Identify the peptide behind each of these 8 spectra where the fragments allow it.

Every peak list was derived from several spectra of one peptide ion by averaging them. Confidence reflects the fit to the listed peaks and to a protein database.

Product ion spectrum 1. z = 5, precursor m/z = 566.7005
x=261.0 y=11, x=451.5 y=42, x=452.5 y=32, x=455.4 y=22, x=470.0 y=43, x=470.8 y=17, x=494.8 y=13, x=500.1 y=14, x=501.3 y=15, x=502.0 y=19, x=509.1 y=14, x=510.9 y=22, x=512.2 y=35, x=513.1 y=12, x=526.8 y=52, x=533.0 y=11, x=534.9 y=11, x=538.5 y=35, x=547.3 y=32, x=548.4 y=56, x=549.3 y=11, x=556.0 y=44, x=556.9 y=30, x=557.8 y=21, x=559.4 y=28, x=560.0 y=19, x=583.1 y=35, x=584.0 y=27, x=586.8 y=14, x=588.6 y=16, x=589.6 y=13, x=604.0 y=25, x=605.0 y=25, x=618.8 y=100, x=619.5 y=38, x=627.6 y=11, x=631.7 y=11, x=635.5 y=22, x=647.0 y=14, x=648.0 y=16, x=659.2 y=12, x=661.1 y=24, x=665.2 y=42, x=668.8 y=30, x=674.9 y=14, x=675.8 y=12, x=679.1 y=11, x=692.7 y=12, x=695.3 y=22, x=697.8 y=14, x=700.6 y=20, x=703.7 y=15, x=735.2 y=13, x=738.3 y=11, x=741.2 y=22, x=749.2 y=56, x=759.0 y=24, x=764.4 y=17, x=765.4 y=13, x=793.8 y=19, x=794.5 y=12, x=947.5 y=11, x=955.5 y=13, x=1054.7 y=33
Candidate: (itraq8)-FDAGLTESQMIQHMVDLASK(itraq8) (prob. 90%)
Matched intensity: 9% | Backbone bonds with an ion: 5 of 19
Peak assignments:
x=261.0 y=11 <unknown>, x=451.5 y=42 <y1>, x=452.5 y=32 <unknown>, x=455.4 y=22 <unknown>, x=470.0 y=43 <unknown>, x=470.8 y=17 <unknown>, x=494.8 y=13 <unknown>, x=500.1 y=14 <unknown>, x=501.3 y=15 <unknown>, x=502.0 y=19 <unknown>, x=509.1 y=14 <unknown>, x=510.9 y=22 <unknown>, x=512.2 y=35 <unknown>, x=513.1 y=12 <unknown>, x=526.8 y=52 <unknown>, x=533.0 y=11 <unknown>, x=534.9 y=11 <unknown>, x=538.5 y=35 <y2>, x=547.3 y=32 <unknown>, x=548.4 y=56 <unknown>, x=549.3 y=11 <unknown>, x=556.0 y=44 <unknown>, x=556.9 y=30 <unknown>, x=557.8 y=21 <unknown>, x=559.4 y=28 <unknown>, x=560.0 y=19 <unknown>, x=583.1 y=35 <unknown>, x=584.0 y=27 <unknown>, x=586.8 y=14 <unknown>, x=588.6 y=16 <unknown>, x=589.6 y=13 <unknown>, x=604.0 y=25 <unknown>, x=605.0 y=25 <unknown>, x=618.8 y=100 <unknown>, x=619.5 y=38 <unknown>, x=627.6 y=11 <unknown>, x=631.7 y=11 <unknown>, x=635.5 y=22 <unknown>, x=647.0 y=14 <unknown>, x=648.0 y=16 <unknown>, x=659.2 y=12 <unknown>, x=661.1 y=24 <unknown>, x=665.2 y=42 <unknown>, x=668.8 y=30 <unknown>, x=674.9 y=14 <unknown>, x=675.8 y=12 <unknown>, x=679.1 y=11 <unknown>, x=692.7 y=12 <unknown>, x=695.3 y=22 <b4>, x=697.8 y=14 <unknown>, x=700.6 y=20 <unknown>, x=703.7 y=15 <unknown>, x=735.2 y=13 <unknown>, x=738.3 y=11 <unknown>, x=741.2 y=22 <unknown>, x=749.2 y=56 <unknown>, x=759.0 y=24 <unknown>, x=764.4 y=17 <unknown>, x=765.4 y=13 <unknown>, x=793.8 y=19 <unknown>, x=794.5 y=12 <unknown>, x=947.5 y=11 <b14²⁺>, x=955.5 y=13 <unknown>, x=1054.7 y=33 <b16²⁺>

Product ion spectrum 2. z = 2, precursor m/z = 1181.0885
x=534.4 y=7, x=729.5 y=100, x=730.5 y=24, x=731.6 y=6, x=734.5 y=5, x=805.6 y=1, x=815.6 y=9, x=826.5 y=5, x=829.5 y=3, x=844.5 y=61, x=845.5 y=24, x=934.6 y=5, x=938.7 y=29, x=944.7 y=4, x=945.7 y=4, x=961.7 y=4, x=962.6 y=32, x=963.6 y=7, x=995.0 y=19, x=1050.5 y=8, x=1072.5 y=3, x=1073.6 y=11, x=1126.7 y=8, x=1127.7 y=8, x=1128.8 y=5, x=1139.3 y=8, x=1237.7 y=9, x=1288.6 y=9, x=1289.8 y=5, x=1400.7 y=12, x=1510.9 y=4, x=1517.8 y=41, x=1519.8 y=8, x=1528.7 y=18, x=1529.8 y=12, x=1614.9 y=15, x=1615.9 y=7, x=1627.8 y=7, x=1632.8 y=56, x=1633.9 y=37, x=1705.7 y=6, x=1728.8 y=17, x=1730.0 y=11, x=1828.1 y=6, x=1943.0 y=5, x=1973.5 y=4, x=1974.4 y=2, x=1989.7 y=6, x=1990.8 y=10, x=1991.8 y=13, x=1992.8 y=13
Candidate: (itraq8)-TQVTVEYYNDN(deam)GAMVPVR (prob. 99%)
Matched intensity: 74% | Backbone bonds with an ion: 9 of 17
Peak assignments:
x=534.4 y=7 <b2>, x=729.5 y=100 <y7>, x=730.5 y=24 <y7 iso1>, x=731.6 y=6 <unknown>, x=734.5 y=5 <b4>, x=805.6 y=1 <a5>, x=815.6 y=9 <b5-H2O>, x=826.5 y=5 <y8-H2O>, x=829.5 y=3 <unknown>, x=844.5 y=61 <y8>, x=845.5 y=24 <y8 iso1>, x=934.6 y=5 <a6>, x=938.7 y=29 <unknown>, x=944.7 y=4 <b6-H2O>, x=945.7 y=4 <unknown>, x=961.7 y=4 <unknown>, x=962.6 y=32 <b6>, x=963.6 y=7 <b6 iso1>, x=995.0 y=19 <unknown>, x=1050.5 y=8 <unknown>, x=1072.5 y=3 <unknown>, x=1073.6 y=11 <y10>, x=1126.7 y=8 <unknown>, x=1127.7 y=8 <unknown>, x=1128.8 y=5 <unknown>, x=1139.3 y=8 <unknown>, x=1237.7 y=9 <unknown>, x=1288.6 y=9 <b8>, x=1289.8 y=5 <b8 iso1>, x=1400.7 y=12 <unknown>, x=1510.9 y=4 <unknown>, x=1517.8 y=41 <b10>, x=1519.8 y=8 <unknown>, x=1528.7 y=18 <y13>, x=1529.8 y=12 <y13 iso1>, x=1614.9 y=15 <unknown>, x=1615.9 y=7 <unknown>, x=1627.8 y=7 <y14>, x=1632.8 y=56 <b11>, x=1633.9 y=37 <b11 iso1>, x=1705.7 y=6 <unknown>, x=1728.8 y=17 <y15>, x=1730.0 y=11 <y15 iso1>, x=1828.1 y=6 <y16>, x=1943.0 y=5 <unknown>, x=1973.5 y=4 <unknown>, x=1974.4 y=2 <unknown>, x=1989.7 y=6 <unknown>, x=1990.8 y=10 <b15>, x=1991.8 y=13 <b15 iso1>, x=1992.8 y=13 <unknown>

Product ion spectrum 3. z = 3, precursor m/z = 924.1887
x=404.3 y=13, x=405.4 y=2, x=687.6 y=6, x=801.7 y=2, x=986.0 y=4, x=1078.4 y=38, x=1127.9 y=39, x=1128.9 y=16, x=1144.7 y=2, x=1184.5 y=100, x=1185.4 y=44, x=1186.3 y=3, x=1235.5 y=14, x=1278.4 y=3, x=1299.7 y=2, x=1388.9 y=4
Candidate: (itraq8)-VIVAIENPQDIIVQSARPYGQR (prob. 60%); alternatively anything else (prob. 40%)
Peak assignments:
x=404.3 y=13 <b1>, x=405.4 y=2 <b1 iso1>, x=687.6 y=6 <b4>, x=801.7 y=2 <unknown>, x=986.0 y=4 <y17²⁺>, x=1078.4 y=38 <y19²⁺>, x=1127.9 y=39 <y20²⁺>, x=1128.9 y=16 <unknown>, x=1144.7 y=2 <y10-NH3>, x=1184.5 y=100 <y21²⁺>, x=1185.4 y=44 <unknown>, x=1186.3 y=3 <unknown>, x=1235.5 y=14 <unknown>, x=1278.4 y=3 <unknown>, x=1299.7 y=2 <unknown>, x=1388.9 y=4 <unknown>

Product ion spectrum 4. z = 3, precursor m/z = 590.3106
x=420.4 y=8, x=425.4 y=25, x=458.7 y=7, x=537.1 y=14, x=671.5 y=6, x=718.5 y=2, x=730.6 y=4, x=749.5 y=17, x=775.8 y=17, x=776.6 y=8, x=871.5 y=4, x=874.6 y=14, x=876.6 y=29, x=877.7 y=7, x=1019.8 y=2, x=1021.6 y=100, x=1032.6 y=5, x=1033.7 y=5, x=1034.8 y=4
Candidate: (itraq8)-QGGEDETPEAK(itraq8) (prob. 60%); alternatively anything else (prob. 40%)
Peak assignments:
x=420.4 y=8 <unknown>, x=425.4 y=25 <y5²⁺>, x=458.7 y=7 <unknown>, x=537.1 y=14 <unknown>, x=671.5 y=6 <unknown>, x=718.5 y=2 <unknown>, x=730.6 y=4 <y4-H2O>, x=749.5 y=17 <unknown>, x=775.8 y=17 <unknown>, x=776.6 y=8 <unknown>, x=871.5 y=4 <unknown>, x=874.6 y=14 <unknown>, x=876.6 y=29 <unknown>, x=877.7 y=7 <unknown>, x=1019.8 y=2 <unknown>, x=1021.6 y=100 <b7>, x=1032.6 y=5 <unknown>, x=1033.7 y=5 <unknown>, x=1034.8 y=4 <unknown>

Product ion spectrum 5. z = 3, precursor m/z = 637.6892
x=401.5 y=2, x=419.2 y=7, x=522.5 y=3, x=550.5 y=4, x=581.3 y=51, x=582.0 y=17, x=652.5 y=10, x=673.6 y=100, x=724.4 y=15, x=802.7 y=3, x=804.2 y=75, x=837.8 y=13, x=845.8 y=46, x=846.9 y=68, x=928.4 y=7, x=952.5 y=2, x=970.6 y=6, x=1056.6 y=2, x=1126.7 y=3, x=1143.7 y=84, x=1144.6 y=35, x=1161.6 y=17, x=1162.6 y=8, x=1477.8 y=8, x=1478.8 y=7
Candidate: (itraq8)-DLPTLDDSLADK(itraq8) (prob. 90%)
Matched intensity: 52% | Backbone bonds with an ion: 4 of 11
Peak assignments:
x=401.5 y=2 <unknown>, x=419.2 y=7 <y5²⁺>, x=522.5 y=3 <unknown>, x=550.5 y=4 <unknown>, x=581.3 y=51 <b8²⁺>, x=582.0 y=17 <unknown>, x=652.5 y=10 <unknown>, x=673.6 y=100 <b10²⁺>, x=724.4 y=15 <unknown>, x=802.7 y=3 <unknown>, x=804.2 y=75 <unknown>, x=837.8 y=13 <y5>, x=845.8 y=46 <unknown>, x=846.9 y=68 <unknown>, x=928.4 y=7 <unknown>, x=952.5 y=2 <y6>, x=970.6 y=6 <unknown>, x=1056.6 y=2 <b7-H2O>, x=1126.7 y=3 <unknown>, x=1143.7 y=84 <b8-H2O>, x=1144.6 y=35 <b8-H2O iso1>, x=1161.6 y=17 <b8>, x=1162.6 y=8 <unknown>, x=1477.8 y=8 <unknown>, x=1478.8 y=7 <unknown>

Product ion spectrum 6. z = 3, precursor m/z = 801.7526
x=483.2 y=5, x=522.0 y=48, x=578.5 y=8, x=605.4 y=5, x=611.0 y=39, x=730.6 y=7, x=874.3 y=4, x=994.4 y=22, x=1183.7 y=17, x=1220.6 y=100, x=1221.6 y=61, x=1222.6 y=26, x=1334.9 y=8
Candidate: (itraq8)-DLPVHGFLPEC(cam)LNGEFVR (prob. 60%); alternatively anything else (prob. 40%)
Peak assignments:
x=483.2 y=5 <unknown>, x=522.0 y=48 <unknown>, x=578.5 y=8 <unknown>, x=605.4 y=5 <unknown>, x=611.0 y=39 <y10²⁺>, x=730.6 y=7 <unknown>, x=874.3 y=4 <unknown>, x=994.4 y=22 <y8>, x=1183.7 y=17 <b8>, x=1220.6 y=100 <y10>, x=1221.6 y=61 <y10 iso1>, x=1222.6 y=26 <unknown>, x=1334.9 y=8 <unknown>

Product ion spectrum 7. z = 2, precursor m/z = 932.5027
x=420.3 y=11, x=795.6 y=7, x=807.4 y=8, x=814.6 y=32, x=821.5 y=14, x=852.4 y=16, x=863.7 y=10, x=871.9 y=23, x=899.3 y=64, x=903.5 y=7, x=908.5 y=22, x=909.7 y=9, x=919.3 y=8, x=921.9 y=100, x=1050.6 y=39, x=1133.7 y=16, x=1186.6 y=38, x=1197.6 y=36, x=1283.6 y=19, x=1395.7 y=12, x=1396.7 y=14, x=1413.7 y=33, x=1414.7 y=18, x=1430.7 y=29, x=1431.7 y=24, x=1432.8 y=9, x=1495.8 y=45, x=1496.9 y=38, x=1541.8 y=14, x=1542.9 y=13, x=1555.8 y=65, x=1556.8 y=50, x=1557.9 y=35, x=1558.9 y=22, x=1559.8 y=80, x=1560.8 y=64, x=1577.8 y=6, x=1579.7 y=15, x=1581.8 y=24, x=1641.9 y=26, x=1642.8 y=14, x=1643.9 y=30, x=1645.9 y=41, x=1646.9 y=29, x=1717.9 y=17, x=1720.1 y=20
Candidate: (itraq8)-EM(ox)LENLFSEK(itraq8) (prob. 90%)
Matched intensity: 19% | Backbone bonds with an ion: 4 of 9
Peak assignments:
x=420.3 y=11 <unknown>, x=795.6 y=7 <a4>, x=807.4 y=8 <unknown>, x=814.6 y=32 <y4>, x=821.5 y=14 <unknown>, x=852.4 y=16 <unknown>, x=863.7 y=10 <unknown>, x=871.9 y=23 <unknown>, x=899.3 y=64 <unknown>, x=903.5 y=7 <unknown>, x=908.5 y=22 <unknown>, x=909.7 y=9 <unknown>, x=919.3 y=8 <unknown>, x=921.9 y=100 <unknown>, x=1050.6 y=39 <b6>, x=1133.7 y=16 <unknown>, x=1186.6 y=38 <unknown>, x=1197.6 y=36 <b7>, x=1283.6 y=19 <unknown>, x=1395.7 y=12 <b9-H2O>, x=1396.7 y=14 <b9-NH3>, x=1413.7 y=33 <b9>, x=1414.7 y=18 <b9 iso1>, x=1430.7 y=29 <y9>, x=1431.7 y=24 <y9 iso1>, x=1432.8 y=9 <unknown>, x=1495.8 y=45 <unknown>, x=1496.9 y=38 <unknown>, x=1541.8 y=14 <unknown>, x=1542.9 y=13 <unknown>, x=1555.8 y=65 <unknown>, x=1556.8 y=50 <unknown>, x=1557.9 y=35 <unknown>, x=1558.9 y=22 <unknown>, x=1559.8 y=80 <unknown>, x=1560.8 y=64 <unknown>, x=1577.8 y=6 <unknown>, x=1579.7 y=15 <unknown>, x=1581.8 y=24 <unknown>, x=1641.9 y=26 <unknown>, x=1642.8 y=14 <unknown>, x=1643.9 y=30 <unknown>, x=1645.9 y=41 <unknown>, x=1646.9 y=29 <unknown>, x=1717.9 y=17 <unknown>, x=1720.1 y=20 <unknown>

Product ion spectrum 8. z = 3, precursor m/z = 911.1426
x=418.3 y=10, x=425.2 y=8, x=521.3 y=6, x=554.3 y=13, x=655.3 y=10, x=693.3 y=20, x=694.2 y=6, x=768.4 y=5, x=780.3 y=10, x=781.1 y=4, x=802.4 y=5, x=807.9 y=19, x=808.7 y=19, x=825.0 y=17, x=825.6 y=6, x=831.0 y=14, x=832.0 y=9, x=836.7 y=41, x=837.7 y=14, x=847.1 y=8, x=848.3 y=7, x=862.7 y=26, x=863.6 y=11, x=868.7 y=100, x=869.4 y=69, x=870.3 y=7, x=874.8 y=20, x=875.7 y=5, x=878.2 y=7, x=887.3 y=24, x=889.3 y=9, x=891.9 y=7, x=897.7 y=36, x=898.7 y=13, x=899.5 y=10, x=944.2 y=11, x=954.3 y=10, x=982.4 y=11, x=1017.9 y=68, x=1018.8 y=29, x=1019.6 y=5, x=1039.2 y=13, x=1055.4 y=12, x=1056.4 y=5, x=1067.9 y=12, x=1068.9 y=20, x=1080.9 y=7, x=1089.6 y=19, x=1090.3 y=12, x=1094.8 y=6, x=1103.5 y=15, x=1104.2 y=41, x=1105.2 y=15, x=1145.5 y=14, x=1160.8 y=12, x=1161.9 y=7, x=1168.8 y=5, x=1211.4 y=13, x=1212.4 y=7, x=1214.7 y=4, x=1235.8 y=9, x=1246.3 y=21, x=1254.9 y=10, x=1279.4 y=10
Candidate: (itraq8)-LPDNPIIFASDSFLELTEYSR (prob. 90%)
Matched intensity: 16% | Backbone bonds with an ion: 9 of 20
Peak assignments:
x=418.3 y=10 <b1>, x=425.2 y=8 <y3>, x=521.3 y=6 <unknown>, x=554.3 y=13 <y4>, x=655.3 y=10 <y5>, x=693.3 y=20 <unknown>, x=694.2 y=6 <unknown>, x=768.4 y=5 <y6>, x=780.3 y=10 <unknown>, x=781.1 y=4 <unknown>, x=802.4 y=5 <unknown>, x=807.9 y=19 <unknown>, x=808.7 y=19 <unknown>, x=825.0 y=17 <unknown>, x=825.6 y=6 <unknown>, x=831.0 y=14 <unknown>, x=832.0 y=9 <unknown>, x=836.7 y=41 <unknown>, x=837.7 y=14 <unknown>, x=847.1 y=8 <unknown>, x=848.3 y=7 <unknown>, x=862.7 y=26 <unknown>, x=863.6 y=11 <unknown>, x=868.7 y=100 <unknown>, x=869.4 y=69 <unknown>, x=870.3 y=7 <unknown>, x=874.8 y=20 <unknown>, x=875.7 y=5 <unknown>, x=878.2 y=7 <unknown>, x=887.3 y=24 <unknown>, x=889.3 y=9 <unknown>, x=891.9 y=7 <unknown>, x=897.7 y=36 <y7>, x=898.7 y=13 <y7 iso1>, x=899.5 y=10 <unknown>, x=944.2 y=11 <unknown>, x=954.3 y=10 <unknown>, x=982.4 y=11 <b15²⁺>, x=1017.9 y=68 <unknown>, x=1018.8 y=29 <unknown>, x=1019.6 y=5 <unknown>, x=1039.2 y=13 <b16²⁺>, x=1055.4 y=12 <unknown>, x=1056.4 y=5 <unknown>, x=1067.9 y=12 <unknown>, x=1068.9 y=20 <unknown>, x=1080.9 y=7 <unknown>, x=1089.6 y=19 <b17²⁺>, x=1090.3 y=12 <unknown>, x=1094.8 y=6 <unknown>, x=1103.5 y=15 <unknown>, x=1104.2 y=41 <unknown>, x=1105.2 y=15 <unknown>, x=1145.5 y=14 <unknown>, x=1160.8 y=12 <unknown>, x=1161.9 y=7 <unknown>, x=1168.8 y=5 <unknown>, x=1211.4 y=13 <unknown>, x=1212.4 y=7 <unknown>, x=1214.7 y=4 <b8>, x=1235.8 y=9 <b19²⁺>, x=1246.3 y=21 <unknown>, x=1254.9 y=10 <unknown>, x=1279.4 y=10 <b20²⁺>

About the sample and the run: The sample was sourced from Arabidopsis thaliana. The experiment used CID for fragmentation. Low-resolution MS/MS; allow 0.5 m/z on fragment masses.